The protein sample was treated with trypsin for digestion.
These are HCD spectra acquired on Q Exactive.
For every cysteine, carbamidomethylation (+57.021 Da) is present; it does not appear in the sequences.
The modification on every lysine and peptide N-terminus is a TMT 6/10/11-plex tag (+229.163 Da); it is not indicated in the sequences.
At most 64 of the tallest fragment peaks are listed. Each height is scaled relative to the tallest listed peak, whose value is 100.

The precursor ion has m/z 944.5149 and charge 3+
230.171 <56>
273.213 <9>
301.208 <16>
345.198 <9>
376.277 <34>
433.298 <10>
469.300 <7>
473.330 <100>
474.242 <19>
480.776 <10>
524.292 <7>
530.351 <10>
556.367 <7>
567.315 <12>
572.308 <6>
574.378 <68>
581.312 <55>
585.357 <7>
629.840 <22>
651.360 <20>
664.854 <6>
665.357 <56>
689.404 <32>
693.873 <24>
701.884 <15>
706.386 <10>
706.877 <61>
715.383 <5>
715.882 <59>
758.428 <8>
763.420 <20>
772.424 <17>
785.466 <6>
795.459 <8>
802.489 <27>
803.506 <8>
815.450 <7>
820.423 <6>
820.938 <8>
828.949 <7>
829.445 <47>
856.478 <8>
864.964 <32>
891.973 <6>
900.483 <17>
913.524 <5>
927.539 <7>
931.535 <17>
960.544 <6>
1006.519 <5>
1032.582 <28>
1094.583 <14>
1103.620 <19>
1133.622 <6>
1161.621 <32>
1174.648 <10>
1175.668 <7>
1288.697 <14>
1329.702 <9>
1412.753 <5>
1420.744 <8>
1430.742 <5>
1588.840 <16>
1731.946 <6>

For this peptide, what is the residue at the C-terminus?
Lysine (K).

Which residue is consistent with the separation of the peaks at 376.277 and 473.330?
The observed gap, 97.053, agrees with the residue mass of proline (P), 97.053.

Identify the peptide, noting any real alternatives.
{"EDKESNPATINAATELDTPK": "very high, 98%"}

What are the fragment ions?
376.277 is y1, 473.330 is y2, 574.378 is y3, 689.404 is y4, 802.489 is y5, 931.535 is y6, 1032.582 is y7, 1103.620 is y8, 1174.648 is y9, 1288.697 is y10, 474.242 is b2, 960.544 is b4, 480.776 is b4++, 524.292 is b5++, 1161.621 is b6, 581.312 is b6++, 629.840 is b7++, 1329.702 is b8, 665.357 is b8++, 715.882 is b9++, 772.424 is b10++, 829.445 is b11++, 864.964 is b12++, 900.483 is b13++, 556.367 is y3-H2O, 785.466 is y5-NH3, 913.524 is y6-H2O, 572.308 is b6-H2O++, 1412.753 is b9-H2O, 706.877 is b9-H2O++, 763.420 is b10-H2O++, 820.938 is b11-NH3++, 891.973 is b13-NH3++, 1006.519 is b15-H2O++, 803.506 is a3, 1133.622 is a6, 230.171 is intact tag